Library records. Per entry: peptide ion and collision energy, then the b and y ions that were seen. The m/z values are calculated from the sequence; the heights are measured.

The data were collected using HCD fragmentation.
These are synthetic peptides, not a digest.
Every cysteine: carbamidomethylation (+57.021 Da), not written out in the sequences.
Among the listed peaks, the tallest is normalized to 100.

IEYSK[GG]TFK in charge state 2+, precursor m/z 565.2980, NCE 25
147.113 3 y(1)
243.134 50 b(2)
294.181 4 y(2)
395.229 4 y(3)
406.197 3 b(3)
444.235 12 y(6)++
508.756 4 y(7)++
637.367 5 y(4)
724.399 19 y(5)
887.462 100 y(6)
983.483 2 b(7)
1016.505 30 y(7)

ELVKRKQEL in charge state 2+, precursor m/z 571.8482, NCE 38
132.102 9 y(1)
243.134 73 b(2)
342.202 3 b(3)
377.750 5 b(6)++
389.203 3 y(3)
401.251 11 y(6)++
441.780 24 b(7)++
450.785 41 y(7)++
506.301 52 b(8)++
507.327 20 y(8)++
517.298 8 y(4)
626.398 6 b(5)
673.399 32 y(5)
754.493 13 b(6)
801.494 89 y(6)
882.552 9 b(7)
900.562 100 y(7)
1011.595 5 b(8)
1013.647 4 y(8)

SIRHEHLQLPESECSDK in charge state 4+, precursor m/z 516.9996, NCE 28
147.113 5 y(1)
201.123 1 b(2)
255.105 3 y(4)++
262.140 3 y(2)
334.514 7 b(8)+++
349.172 10 y(3)
363.142 3 y(6)++
372.209 2 b(9)+++
380.696 9 b(6)++
437.238 10 b(7)++
476.190 11 y(8)++
501.267 100 b(8)++
509.202 28 y(4)
557.809 99 b(9)++
606.336 2 b(10)++
623.326 4 b(5)
638.245 10 y(5)
670.857 20 b(11)++
714.373 4 b(12)++
725.277 34 y(6)
760.385 4 b(6)
778.894 3 b(13)++
854.320 7 y(7)
873.469 4 b(7)
951.372 5 y(8)
1001.528 3 b(8)
1114.612 3 b(9)